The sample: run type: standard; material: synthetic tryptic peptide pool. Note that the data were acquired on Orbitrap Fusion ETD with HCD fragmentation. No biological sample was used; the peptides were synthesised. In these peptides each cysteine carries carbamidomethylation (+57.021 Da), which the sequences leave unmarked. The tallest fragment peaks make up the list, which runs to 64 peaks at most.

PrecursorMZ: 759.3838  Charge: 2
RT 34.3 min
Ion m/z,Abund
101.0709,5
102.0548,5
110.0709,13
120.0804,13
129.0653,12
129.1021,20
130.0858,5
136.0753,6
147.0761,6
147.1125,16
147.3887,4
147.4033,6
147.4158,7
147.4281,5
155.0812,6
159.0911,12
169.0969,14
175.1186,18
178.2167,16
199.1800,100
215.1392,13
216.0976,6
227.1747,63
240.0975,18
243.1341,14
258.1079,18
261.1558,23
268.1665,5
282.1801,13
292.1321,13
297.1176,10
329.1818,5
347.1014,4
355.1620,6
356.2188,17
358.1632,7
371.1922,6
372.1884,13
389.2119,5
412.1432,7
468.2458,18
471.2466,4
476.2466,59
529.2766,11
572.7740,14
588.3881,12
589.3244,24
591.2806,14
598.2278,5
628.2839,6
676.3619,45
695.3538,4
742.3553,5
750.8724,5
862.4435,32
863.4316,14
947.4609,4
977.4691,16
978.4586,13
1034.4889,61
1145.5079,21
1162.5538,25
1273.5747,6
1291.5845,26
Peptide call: LLEQGDWSLSQNK, 99%
PTMs: none | Calculated mass: 1516.7522 Da | Error: +0.6 ppm | Share of listed intensity explained: 71% | Bond coverage: 11 of 12 | Measured neutral mass: 1516.753 Da | Cleavage: one end was not made by the enzyme | Order not shown by the fragments: none
Fragment assignments: 199.1800 = a2, 227.1747 = b2, 1034.4889 = y9, 476.2466 = y4, 676.3619 = y6, 862.4435 = y7, 1291.5845 = y11, 1162.5538 = y10, 589.3244 = y5, 261.1558 = y2, 1145.5079 = y10-NH3, 129.1021 = y1-H2O, 240.0975 = int. EQ-H2O, 258.1079 = int. EQ, 356.2188 = b3, 977.4691 = y8, 147.1125 = y1, 572.7740 = y10-H2O++, 243.1341 = int. LE, 372.1884 = y3-NH3, 215.1392 = int. LE-CO, 978.4586 = y8 M+1, 159.0911 = immonium W, 371.1922 = int. LEQ, 1273.5747 = y11-H2O, 216.0976 = int. SQ, 389.2119 = y3, 130.0858 = y1-NH3, 102.0548 = immonium E, 329.1818 = int. LSQ, 750.8724 = p-NH3++, 101.0709 = immonium Q